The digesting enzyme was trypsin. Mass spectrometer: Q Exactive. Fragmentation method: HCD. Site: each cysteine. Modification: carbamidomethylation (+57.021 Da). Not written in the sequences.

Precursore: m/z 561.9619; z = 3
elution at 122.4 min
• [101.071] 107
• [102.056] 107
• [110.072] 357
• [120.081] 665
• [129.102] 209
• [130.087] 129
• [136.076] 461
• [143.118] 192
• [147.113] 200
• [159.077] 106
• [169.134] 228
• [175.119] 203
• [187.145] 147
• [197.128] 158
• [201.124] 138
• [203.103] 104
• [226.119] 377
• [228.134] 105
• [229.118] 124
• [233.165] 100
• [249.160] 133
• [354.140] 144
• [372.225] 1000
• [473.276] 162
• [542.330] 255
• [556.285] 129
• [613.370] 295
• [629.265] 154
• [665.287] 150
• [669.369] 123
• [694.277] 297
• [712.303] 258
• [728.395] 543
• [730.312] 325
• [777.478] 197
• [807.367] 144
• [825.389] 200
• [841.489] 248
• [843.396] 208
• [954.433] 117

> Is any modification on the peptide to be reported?
No, nothing to report.

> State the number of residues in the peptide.
The peptide has 15 residues.

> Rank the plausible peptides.
SEHFQTLLDAGLPQK
Reliability: confident

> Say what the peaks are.
- immonium Q, 101.071
- immonium E, 102.056
- immonium H, 110.072
- immonium F, 120.081
- y1-H2O, 129.102
- y1-NH3, 130.087
- y1, 147.113
- int LD-CO, 201.124
- int PQ, 226.119
- int LD, 229.118
- b3, 354.140
- y3, 372.225
- y5, 542.330
- prec-NH3^3, 556.285
- y6, 613.370
- b5, 629.265
- b6-H2O, 712.303
- y7, 728.395
- b6, 730.312
- b7-H2O, 825.389
- y8, 841.489
- b7, 843.396

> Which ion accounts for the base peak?
The peak at m/z 372.225 comes from y3, that is, the last 3 residues (PQK), charge 1+.

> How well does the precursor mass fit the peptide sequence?
The calculated m/z equals 561.9615; accordingly, the error equals +0.6 ppm.

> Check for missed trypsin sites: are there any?
Missed cleavages: none.

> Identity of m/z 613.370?
The ion at m/z 613.370 is y6, corresponding to the last 6 residues (AGLPQK), charge 1+.